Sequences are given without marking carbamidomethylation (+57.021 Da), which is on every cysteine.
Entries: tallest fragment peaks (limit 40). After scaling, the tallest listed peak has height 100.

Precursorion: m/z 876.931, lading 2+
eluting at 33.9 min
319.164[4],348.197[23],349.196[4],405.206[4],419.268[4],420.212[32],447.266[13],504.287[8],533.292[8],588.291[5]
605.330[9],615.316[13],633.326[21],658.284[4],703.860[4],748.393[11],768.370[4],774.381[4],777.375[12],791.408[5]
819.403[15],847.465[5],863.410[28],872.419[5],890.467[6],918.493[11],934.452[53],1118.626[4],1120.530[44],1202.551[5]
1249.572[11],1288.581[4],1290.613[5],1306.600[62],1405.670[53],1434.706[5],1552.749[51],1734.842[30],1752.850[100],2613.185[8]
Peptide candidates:
* SLFVGEWADNTITN[+0.9840]GK: 95%
Modifications: deamidation on N14
Elemental formula: C78H117N19O27
Theoretical neutral mass: 1751.8366 Da
Cleavages seen: 11 of 15
Ions assigned:
319.164[4] [y3],348.197[23] [b3],349.196[4] [?],405.206[4] [?],419.268[4] [a4],420.212[32] [y4],447.266[13] [b4],504.287[8] [b5],533.292[8] [y5],588.291[5] [?]
605.330[9] [a6],615.316[13] [b6-H2O],633.326[21] [b6],658.284[4] [?],703.860[4] [?],748.393[11] [y7],768.370[4] [y14-NH3++],774.381[4] [?],777.375[12] [?],791.408[5] [?]
819.403[15] [b7],847.465[5] [?],863.410[28] [y8],872.419[5] [b8-H2O],890.467[6] [?],918.493[11] [?],934.452[53] [y9],1118.626[4] [?],1120.530[44] [y10],1202.551[5] [b11-H2O]
1249.572[11] [y11],1288.581[4] [y12-H2O],1290.613[5] [?],1306.600[62] [y12],1405.670[53] [y13],1434.706[5] [b13],1552.749[51] [y14],1734.842[30] [?],1752.850[100] [parent],2613.185[8] [?]

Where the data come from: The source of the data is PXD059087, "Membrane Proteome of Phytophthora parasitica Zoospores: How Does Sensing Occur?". The origin of the sample is Phytophthora nicotianae. Sample details: material: zoospore flagella membrane fraction; time: zoospore stage; medium: V8 liquid medium, then 2% water agar for 7 days, zoospores released in water; extract: membrane-enriched (Mem-PER), SDS-PAGE gel band in-gel tryptic digest. Proteins were subjected to digestion with trypsin. Analysis was carried out on timsTOF Pro.